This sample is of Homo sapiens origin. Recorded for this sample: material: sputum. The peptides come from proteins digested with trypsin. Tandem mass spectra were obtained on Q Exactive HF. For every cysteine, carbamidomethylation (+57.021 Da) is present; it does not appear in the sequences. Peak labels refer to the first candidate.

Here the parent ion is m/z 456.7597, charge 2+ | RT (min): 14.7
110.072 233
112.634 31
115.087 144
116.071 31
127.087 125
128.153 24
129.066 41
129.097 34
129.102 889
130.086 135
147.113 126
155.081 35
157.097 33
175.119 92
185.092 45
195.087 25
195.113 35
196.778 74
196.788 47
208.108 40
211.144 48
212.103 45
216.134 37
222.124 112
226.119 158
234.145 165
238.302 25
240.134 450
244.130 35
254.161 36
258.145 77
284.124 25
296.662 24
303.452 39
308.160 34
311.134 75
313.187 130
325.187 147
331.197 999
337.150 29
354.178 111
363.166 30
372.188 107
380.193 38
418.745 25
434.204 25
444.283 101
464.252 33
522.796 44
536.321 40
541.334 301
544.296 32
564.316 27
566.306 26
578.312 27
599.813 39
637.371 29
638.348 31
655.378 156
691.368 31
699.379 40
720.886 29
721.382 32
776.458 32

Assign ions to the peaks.
147.113 -> y1 +K, 234.145 -> y2 +S, 331.197 -> y3 +P, 444.283 -> y4 +L, 541.334 -> y5 +P, 655.378 -> y6 +N, 258.145 -> b2 +EK, 372.188 -> b3 +N, 129.102 -> y1-H2O, 130.086 -> y1-NH3, 216.134 -> y2-H2O, 313.187 -> y3-H2O, 637.371 -> y6-H2O, 638.348 -> y6-NH3, 240.134 -> b2-H2O, 354.178 -> b3-H2O, 226.119 -> b4-H2O++, 564.316 -> b5-H2O, 157.097 -> internal PS-CO, 185.092 -> internal PS, 211.144 -> internal PL, 212.103 -> internal NP, 325.187 -> internal NPL

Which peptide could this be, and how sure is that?
EKNPLPSK
ID confidence: 0.99

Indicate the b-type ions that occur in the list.
b2 and b3.

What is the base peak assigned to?
The peak at m/z 331.197 belongs to y3, i.e. the last 3 residues (PSK), charge 1+.

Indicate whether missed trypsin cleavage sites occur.
The number of missed sites is 1: after K2.